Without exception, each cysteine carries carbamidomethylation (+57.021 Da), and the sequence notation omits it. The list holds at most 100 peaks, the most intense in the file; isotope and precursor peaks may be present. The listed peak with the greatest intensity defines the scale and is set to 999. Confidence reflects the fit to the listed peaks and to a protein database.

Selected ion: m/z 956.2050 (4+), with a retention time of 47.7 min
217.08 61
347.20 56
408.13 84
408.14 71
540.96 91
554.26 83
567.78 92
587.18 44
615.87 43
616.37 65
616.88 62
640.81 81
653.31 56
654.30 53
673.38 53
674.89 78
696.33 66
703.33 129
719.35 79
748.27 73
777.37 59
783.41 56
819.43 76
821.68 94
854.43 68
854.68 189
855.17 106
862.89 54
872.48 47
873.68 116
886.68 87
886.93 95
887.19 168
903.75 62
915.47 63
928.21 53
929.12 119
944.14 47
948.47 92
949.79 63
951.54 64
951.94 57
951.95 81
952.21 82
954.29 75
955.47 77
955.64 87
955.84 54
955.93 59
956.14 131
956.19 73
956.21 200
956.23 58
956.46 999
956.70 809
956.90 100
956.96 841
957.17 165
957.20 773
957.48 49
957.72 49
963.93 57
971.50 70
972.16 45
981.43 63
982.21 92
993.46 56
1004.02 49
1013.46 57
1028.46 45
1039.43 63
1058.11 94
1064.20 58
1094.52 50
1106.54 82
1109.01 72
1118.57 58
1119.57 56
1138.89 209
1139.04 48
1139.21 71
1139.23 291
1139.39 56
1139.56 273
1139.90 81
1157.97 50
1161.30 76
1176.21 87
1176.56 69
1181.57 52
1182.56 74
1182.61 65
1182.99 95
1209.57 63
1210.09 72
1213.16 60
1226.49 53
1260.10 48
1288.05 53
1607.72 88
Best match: unassigned
Measured neutral mass: 3820.791 Da

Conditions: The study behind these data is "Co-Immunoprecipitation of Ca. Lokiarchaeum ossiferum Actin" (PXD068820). organism=Candidatus Lokiarchaeum ossiferum. Experimental condition: material: formaldehyde-crosslinked cell lysate; treatment: anti-Lokiactin antibody pull-down; extract: immunoprecipitation, on-bead digest. Digestion was done with trypsin. Measured on timsTOF HT.